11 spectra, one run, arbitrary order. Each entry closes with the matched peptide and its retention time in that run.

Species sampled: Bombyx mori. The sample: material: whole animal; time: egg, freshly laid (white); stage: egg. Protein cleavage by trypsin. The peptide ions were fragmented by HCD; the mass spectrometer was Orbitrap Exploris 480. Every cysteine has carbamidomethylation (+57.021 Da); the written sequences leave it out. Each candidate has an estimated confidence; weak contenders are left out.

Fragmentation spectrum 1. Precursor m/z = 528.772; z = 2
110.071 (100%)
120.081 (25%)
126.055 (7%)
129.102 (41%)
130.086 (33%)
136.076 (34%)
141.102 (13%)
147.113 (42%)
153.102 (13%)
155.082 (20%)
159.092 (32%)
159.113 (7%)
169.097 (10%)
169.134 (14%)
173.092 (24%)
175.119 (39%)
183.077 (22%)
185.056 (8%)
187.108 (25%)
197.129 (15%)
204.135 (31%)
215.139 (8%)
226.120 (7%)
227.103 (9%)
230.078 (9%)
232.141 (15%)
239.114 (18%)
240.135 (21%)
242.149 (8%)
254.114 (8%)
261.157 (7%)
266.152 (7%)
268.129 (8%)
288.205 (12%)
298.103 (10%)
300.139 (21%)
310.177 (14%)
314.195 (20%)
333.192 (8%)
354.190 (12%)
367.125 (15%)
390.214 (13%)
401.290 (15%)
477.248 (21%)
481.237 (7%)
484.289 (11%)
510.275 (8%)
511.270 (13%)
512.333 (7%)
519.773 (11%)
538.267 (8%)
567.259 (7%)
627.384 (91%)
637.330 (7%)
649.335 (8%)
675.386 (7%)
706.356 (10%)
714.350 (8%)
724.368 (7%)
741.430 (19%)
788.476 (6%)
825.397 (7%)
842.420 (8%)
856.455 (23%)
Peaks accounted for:
175.119 y1
288.205 y2
401.290 y3
627.384 y5
314.195 y5²⁺
741.430 y6
856.455 y7
183.077 b2-H2O
298.103 b3-H2O
173.092 a2
519.773 precursor-H2O²⁺
Top hit: EADNPELLR
Probability: 99%
Retention time: 51.9 min

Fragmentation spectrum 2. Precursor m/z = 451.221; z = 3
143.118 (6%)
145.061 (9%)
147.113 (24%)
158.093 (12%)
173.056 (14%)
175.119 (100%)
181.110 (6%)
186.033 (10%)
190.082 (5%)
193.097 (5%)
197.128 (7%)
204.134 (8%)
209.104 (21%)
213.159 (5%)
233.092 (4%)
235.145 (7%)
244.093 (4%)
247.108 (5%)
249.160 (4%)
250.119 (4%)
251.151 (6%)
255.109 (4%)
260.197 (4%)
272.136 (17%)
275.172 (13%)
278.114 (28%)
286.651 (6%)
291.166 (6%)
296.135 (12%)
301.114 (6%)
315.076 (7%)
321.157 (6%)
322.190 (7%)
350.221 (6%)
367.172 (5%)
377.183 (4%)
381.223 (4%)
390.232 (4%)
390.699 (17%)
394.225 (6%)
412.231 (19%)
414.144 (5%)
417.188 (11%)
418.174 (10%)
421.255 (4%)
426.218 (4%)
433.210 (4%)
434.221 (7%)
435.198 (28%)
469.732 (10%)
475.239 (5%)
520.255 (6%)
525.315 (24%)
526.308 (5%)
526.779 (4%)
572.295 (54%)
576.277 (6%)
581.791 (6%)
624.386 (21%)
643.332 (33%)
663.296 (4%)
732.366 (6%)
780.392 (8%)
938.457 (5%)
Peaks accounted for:
175.119 y1
475.239 y3
572.295 y4
286.651 y4²⁺
643.332 y5
780.392 y6
390.699 y6²⁺
426.218 y7²⁺
938.457 y8
469.732 y8²⁺
173.056 b2
301.114 b3
158.093 y1-NH3
581.791 y10-NH3²⁺
145.061 a2
181.110 int. AH-CO
209.104 int. AH
244.093 int. DQ
296.135 int. SAH
367.172 int. SAHA
Top hit: GDQLSAHAPYHR
Probability: 99%
Likely also present: GGYVLHAGK [z=2] - y1 147.113, y2 204.134, y3 275.172, b3 278.114, b4 377.183, y4 412.231, y5 525.315, y6 624.386
Retention time: 33.2 min

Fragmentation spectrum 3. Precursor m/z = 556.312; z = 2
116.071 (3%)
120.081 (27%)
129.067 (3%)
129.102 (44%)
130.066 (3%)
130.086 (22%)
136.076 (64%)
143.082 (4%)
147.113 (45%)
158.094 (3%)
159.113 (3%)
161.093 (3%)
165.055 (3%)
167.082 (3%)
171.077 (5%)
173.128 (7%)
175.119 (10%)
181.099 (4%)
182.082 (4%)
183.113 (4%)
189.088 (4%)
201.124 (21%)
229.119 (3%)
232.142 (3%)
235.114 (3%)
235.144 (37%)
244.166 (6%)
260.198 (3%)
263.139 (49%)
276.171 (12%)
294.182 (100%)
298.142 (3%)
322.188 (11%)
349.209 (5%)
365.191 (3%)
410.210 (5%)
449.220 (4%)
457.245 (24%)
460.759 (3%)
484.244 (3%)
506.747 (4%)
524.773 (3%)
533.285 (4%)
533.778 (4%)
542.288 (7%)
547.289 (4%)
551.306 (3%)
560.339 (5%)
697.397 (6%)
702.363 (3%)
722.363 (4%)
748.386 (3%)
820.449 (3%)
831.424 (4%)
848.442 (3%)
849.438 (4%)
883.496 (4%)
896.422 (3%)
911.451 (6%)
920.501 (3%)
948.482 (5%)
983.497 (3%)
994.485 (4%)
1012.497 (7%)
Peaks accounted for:
147.113 y1
260.198 y2
560.339 y5
697.397 y6
349.209 y6²⁺
883.496 y8
229.119 b2
129.102 y1-H2O
130.086 y1-NH3
298.142 b3-H2O
948.482 b9-NH3
201.124 a2
Top hit: EVSVHSVNLK
Probability: 98%
Retention time: 46.4 min

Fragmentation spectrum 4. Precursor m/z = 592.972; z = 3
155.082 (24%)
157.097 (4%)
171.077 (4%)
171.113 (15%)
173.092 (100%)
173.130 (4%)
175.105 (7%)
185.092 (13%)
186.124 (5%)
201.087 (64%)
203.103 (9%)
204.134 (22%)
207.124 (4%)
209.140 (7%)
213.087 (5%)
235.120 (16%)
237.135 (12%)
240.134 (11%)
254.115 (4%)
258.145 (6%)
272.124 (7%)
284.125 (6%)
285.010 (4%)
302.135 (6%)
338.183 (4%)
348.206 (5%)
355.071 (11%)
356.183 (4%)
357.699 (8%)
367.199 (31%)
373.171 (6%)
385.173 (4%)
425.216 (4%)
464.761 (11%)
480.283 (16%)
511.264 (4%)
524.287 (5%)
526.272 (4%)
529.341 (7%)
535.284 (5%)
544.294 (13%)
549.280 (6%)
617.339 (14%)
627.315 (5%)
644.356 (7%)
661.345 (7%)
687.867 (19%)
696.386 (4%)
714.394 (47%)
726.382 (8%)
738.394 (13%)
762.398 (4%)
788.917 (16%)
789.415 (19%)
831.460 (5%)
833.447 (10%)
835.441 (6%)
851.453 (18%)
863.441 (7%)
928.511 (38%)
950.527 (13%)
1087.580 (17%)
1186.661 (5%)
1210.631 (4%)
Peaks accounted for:
204.134 y2
367.199 y3
480.283 y4
617.339 y5
714.394 y6
357.699 y6²⁺
851.453 y7
950.527 y8
1087.580 y9
544.294 y9²⁺
644.356 y11²⁺
687.867 y12²⁺
738.394 y13²⁺
788.917 y14²⁺
201.087 b2
302.135 b3
186.124 y2-H2O
284.125 b3-H2O
385.173 b4-H2O
173.092 a2
185.092 int. TT-H2O
203.103 int. TT
207.124 int. HP-CO
209.140 int. VH-CO
235.120 int. HP
237.135 int. VH
338.183 int. TVH
348.206 int. PHL
425.216 int. STVH
511.264 int. PHLY
789.415 y14²⁺ iso1
Top hit: AETTSTVHVHPHLYGK
Probability: 99%
Retention time: 38.1 min

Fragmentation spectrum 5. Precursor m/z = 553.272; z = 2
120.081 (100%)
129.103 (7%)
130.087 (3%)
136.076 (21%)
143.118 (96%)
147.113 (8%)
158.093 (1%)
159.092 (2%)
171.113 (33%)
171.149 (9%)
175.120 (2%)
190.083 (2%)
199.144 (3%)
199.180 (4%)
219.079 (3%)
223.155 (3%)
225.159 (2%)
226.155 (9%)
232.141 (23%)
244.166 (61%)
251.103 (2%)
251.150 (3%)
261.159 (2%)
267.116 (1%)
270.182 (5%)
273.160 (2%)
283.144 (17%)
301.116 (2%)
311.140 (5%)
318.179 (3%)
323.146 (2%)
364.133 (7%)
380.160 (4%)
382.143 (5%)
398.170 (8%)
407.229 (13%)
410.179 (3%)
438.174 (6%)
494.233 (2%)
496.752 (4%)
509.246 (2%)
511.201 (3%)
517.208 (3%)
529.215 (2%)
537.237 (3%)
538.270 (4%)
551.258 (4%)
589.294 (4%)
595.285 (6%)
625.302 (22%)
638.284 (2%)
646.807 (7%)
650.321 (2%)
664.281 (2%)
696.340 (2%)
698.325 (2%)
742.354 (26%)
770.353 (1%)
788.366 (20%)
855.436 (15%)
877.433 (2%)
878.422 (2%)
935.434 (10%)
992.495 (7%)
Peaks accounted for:
147.113 y1
244.166 y2
407.229 y3
538.270 y4
625.302 y5
788.366 y6
935.434 y7
171.113 b2
318.179 b3
129.103 y1-H2O
130.087 y1-NH3
226.155 y2-H2O
770.353 y6-H2O
143.118 a2
219.079 int. SM
251.103 int. YS
261.159 int. LF
283.144 int. FY-CO
311.140 int. FY
364.133 int. YSM-H2O
380.160 int. FYS-H2O
382.143 int. YSM
398.170 int. FYS
529.215 int. FYSM
120.081 F immonium
136.076 Y immonium
Top hit: GLFYSMYPK
Probability: 99%
Retention time: 86.5 min

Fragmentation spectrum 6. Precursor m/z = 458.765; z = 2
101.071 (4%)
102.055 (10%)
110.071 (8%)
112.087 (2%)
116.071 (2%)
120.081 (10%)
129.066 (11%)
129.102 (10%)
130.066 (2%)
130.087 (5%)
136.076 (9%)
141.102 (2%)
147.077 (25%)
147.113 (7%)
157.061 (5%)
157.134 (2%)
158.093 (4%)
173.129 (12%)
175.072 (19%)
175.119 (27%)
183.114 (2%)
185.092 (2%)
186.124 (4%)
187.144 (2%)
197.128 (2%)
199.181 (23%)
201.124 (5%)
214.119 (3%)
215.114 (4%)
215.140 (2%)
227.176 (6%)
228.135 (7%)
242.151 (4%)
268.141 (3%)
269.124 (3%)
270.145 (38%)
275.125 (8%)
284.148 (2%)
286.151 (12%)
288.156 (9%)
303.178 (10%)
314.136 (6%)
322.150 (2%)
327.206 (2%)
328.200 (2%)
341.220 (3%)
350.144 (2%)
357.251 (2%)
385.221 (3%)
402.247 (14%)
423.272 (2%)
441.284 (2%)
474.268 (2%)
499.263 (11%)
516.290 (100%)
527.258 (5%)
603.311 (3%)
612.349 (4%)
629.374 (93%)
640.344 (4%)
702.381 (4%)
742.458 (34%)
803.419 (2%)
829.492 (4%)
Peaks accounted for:
175.119 y1
303.178 y2
402.247 y3
516.290 y4
629.374 y5
742.458 y6
829.492 y7
175.072 b2
288.156 b3
158.093 y1-NH3
286.151 y2-NH3
385.221 y3-NH3
499.263 y4-NH3
612.349 y5-NH3
157.061 b2-H2O
270.145 b3-H2O
147.077 a2
173.129 int. SL-CO
183.114 int. SL-H2O
186.124 int. NV-CO
199.181 int. LI-CO
201.124 int. SL
214.119 int. NV
227.176 int. LI
228.135 int. IN
327.206 int. INV
341.220 int. LIN
101.071 Q immonium
112.087 R-NH3 immonium
Top hit: SSLINVQR
Probability: 99%
Retention time: 51.7 min

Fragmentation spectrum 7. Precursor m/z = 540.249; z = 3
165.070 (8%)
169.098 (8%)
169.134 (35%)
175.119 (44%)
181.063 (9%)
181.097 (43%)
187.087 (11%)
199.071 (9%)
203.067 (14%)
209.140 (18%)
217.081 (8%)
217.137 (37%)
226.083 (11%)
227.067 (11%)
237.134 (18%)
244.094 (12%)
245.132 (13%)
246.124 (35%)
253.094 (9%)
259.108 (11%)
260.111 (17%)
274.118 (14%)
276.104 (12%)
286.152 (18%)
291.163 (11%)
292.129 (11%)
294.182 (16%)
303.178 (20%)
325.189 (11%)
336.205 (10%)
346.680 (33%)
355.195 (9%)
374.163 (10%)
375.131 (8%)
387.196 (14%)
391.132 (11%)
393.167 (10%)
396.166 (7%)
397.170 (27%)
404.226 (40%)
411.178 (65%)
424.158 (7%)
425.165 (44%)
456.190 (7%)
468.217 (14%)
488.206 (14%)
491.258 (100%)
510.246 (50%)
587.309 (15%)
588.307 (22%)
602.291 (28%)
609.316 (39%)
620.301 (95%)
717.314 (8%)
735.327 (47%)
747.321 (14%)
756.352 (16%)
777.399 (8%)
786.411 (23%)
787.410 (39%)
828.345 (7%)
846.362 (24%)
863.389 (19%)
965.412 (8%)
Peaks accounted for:
175.119 y1
303.178 y2
404.226 y3
491.258 y4
620.301 y5
735.327 y6
863.389 y7
274.118 b2
411.178 b3
510.246 b4
609.316 b5
756.352 b6
286.152 y2-NH3
387.196 y3-NH3
602.291 y5-H2O
717.314 y6-H2O
846.362 y7-NH3
393.167 b3-H2O
246.124 a2
199.071 int. ES-H2O
209.140 int. HV-CO
217.081 int. ES
237.134 int. HV
244.094 int. QD
276.104 int. M[+15.9949]Q
336.205 int. HVV
391.132 int. M[+15.9949]QD
Top hit: SWHVVM[+15.9949]QDESTQR
Probability: 99%
Retention time: 44.3 min

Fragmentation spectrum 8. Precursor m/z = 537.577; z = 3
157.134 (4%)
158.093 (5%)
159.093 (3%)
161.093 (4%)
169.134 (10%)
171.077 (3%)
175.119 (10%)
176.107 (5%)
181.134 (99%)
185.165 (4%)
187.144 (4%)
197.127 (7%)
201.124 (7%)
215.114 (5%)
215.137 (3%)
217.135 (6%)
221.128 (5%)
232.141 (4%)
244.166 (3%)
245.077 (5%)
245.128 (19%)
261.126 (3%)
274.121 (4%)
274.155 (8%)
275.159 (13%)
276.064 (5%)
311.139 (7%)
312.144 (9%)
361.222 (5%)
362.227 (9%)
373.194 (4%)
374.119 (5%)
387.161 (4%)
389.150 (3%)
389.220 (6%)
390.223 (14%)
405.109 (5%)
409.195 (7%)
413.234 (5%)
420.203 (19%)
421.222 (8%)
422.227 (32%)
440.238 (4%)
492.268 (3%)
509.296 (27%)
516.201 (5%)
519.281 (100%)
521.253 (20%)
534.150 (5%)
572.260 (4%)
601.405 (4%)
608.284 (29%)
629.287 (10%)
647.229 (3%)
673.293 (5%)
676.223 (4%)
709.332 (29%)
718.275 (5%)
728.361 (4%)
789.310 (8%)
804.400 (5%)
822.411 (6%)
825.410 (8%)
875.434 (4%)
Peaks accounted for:
175.119 y1
232.141 y2
420.203 y4
521.253 y5
261.126 y5²⁺
608.284 y6
709.332 y7
822.411 y8
274.121 b2
389.150 b3
647.229 b5
718.275 b6
789.310 b7
158.093 y1-NH3
215.114 y2-NH3
804.400 y8-H2O
875.434 y9-H2O
374.119 int. DEE
405.109 int. CDE
534.150 int. CDEE
Top hit: LCDEEAALTSTGMGR
Probability: 99%
Retention time: 65.1 min

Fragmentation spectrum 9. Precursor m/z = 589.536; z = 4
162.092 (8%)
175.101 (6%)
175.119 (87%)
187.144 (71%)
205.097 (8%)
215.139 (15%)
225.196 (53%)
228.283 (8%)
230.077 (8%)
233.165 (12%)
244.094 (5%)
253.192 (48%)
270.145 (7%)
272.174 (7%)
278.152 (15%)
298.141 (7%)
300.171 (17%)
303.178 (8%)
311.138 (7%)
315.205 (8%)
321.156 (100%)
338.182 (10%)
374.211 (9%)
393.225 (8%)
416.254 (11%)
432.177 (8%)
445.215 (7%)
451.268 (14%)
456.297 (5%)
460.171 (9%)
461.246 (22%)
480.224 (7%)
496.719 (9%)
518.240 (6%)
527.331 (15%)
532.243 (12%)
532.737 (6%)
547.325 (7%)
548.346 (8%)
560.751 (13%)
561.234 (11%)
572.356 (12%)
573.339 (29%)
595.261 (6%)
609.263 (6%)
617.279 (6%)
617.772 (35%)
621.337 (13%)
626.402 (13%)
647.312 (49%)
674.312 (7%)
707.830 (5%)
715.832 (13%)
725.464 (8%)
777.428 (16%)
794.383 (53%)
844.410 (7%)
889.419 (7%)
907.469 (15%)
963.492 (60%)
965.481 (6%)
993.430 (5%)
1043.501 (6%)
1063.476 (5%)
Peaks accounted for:
175.119 y1
303.178 y3
374.211 y4
461.246 y5
647.312 y7
794.383 y8
907.469 y9
230.077 b2
480.224 b4
617.279 b5
496.719 b9²⁺
1063.476 b10
532.243 b10²⁺
560.751 b11²⁺
617.772 b12²⁺
674.312 b13²⁺
609.263 b12-NH3²⁺
715.832 b14-H2O²⁺
Top hit: DNIHHFGGNAGNLTIFGESAGAR
Probability: 99%
Likely also present: TLGEGVVEFAR [z=2] - b2 215.139, y3 393.225, y5 621.337, y7 777.428, y9 963.492
Retention time: 79.5 min

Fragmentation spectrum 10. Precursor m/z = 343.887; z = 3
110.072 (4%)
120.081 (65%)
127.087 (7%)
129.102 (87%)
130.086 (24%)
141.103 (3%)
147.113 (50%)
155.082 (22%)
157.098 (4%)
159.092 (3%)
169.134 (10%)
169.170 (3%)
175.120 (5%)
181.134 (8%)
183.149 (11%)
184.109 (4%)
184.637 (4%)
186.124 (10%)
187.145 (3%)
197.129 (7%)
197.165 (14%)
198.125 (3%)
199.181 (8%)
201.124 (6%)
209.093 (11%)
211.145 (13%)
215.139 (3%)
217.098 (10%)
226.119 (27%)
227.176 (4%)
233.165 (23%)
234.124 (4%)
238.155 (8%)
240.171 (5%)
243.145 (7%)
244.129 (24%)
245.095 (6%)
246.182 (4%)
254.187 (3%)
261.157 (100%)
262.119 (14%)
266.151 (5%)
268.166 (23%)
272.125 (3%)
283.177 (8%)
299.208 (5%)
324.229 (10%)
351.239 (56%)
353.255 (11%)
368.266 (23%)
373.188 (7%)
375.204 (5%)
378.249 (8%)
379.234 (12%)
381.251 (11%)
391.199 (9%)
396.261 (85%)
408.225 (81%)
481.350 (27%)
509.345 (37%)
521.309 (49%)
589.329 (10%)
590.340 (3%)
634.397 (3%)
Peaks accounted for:
147.113 y1
261.157 y2
408.225 y3
521.309 y4
634.397 y5
186.124 b2
283.177 b3
396.261 b4
509.345 b5
129.102 y1-H2O
130.086 y1-NH3
243.145 y2-H2O
244.129 y2-NH3
391.199 y3-NH3
266.151 b3-NH3
378.249 b4-H2O
379.234 b4-NH3
368.266 a4
481.350 a5
127.087 int. GP-CO
155.082 int. GP
183.149 int. PL-CO
199.181 int. LI-CO
211.145 int. PL
227.176 int. LI
234.124 int. FN-CO
262.119 int. FN
268.166 int. GPL
324.229 int. PLI
375.204 int. IFN
381.251 int. GPLI
120.081 F immonium
Top hit: KGPLIIFNK
Probability: 99%
Retention time: 71.2 min

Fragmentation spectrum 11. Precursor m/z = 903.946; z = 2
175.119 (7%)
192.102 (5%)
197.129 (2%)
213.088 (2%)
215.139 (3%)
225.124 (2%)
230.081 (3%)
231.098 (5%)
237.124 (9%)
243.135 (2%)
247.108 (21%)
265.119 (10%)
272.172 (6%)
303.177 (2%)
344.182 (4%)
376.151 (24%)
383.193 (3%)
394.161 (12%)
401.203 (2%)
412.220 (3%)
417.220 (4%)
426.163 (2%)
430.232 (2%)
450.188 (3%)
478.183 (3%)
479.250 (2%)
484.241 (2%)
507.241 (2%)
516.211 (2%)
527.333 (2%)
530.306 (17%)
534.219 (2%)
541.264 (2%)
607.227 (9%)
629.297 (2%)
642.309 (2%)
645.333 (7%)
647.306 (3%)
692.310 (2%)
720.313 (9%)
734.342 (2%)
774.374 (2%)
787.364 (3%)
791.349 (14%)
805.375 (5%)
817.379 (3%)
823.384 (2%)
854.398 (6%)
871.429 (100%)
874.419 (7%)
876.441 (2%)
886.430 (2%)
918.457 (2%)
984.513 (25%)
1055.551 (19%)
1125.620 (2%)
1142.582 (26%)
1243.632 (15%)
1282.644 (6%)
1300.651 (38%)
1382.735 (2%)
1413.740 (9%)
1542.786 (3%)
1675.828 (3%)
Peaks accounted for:
175.119 y1
303.177 y2
417.220 y3
530.306 y4
645.333 y5
774.374 y6
871.429 y7
984.513 y8
1055.551 y9
1142.582 y10
1243.632 y11
1300.651 y12
1413.740 y13
1542.786 y14
265.119 b2
394.161 b3
507.241 b4
823.384 b8
854.398 y7-NH3
1282.644 y12-H2O
247.108 b2-H2O
376.151 b3-H2O
647.306 b6-H2O
734.342 b7-H2O
805.375 b8-H2O
918.457 b9-H2O
237.124 a2
479.250 a4
213.088 int. TE-H2O
215.139 int. EL-CO
225.124 int. EL-H2O
231.098 int. TE
243.135 int. EL
344.182 int. TEL
401.203 int. TELG
Top hit: YTELGTSALPEDLNQR
Probability: 99%
Retention time: 79.8 min